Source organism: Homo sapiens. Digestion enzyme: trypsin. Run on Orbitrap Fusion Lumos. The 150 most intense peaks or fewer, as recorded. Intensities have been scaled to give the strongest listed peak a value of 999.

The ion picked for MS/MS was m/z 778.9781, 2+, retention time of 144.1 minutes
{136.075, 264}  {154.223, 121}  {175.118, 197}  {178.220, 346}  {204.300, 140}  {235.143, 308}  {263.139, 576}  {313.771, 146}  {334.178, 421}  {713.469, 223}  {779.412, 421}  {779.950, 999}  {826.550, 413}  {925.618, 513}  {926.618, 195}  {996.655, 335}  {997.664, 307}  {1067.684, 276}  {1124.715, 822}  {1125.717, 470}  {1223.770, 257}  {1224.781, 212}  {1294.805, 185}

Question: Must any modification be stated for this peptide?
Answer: No reportable modification.

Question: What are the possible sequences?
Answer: VYAVGAAVILAQLLR
Certainty: confident

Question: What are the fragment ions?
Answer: 1124.715 -> y11, 263.139 -> b2, 925.618 -> y8, 1125.717 -> y11 iso1, 334.178 -> b3, 826.550 -> y7, 996.655 -> y9, 235.143 -> a2, 997.664 -> y9 iso1, 1067.684 -> y10, 136.075 -> imm(Y), 1223.770 -> y12, 713.469 -> y6, 1224.781 -> y12 iso1, 175.118 -> y1, 926.618 -> y8 iso1, 1294.805 -> y13

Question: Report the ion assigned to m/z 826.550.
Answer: Assignment for m/z 826.550: y7, i.e. the last 7 residues (ILAQLLR), charge 1+.